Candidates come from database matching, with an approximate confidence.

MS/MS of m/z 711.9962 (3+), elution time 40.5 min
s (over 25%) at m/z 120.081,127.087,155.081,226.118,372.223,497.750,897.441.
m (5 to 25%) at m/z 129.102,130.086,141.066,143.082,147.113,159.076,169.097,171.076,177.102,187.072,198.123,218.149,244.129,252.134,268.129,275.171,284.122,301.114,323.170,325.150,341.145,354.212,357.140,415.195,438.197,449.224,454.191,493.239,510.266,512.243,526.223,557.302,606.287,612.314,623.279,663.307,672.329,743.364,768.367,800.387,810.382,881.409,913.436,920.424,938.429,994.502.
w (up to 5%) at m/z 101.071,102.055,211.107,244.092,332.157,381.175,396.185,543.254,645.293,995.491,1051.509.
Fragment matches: -
Sequence: unknown

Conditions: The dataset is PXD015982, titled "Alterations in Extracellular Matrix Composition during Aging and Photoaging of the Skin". Sample origin: Homo sapiens. Sample details: material: skin, inner arm (sun-protected); extract: insoluble ECM fraction (CNBr digest). Proteolysis was carried out with trypsin. The mass spectrometer was LTQ Orbitrap Velos.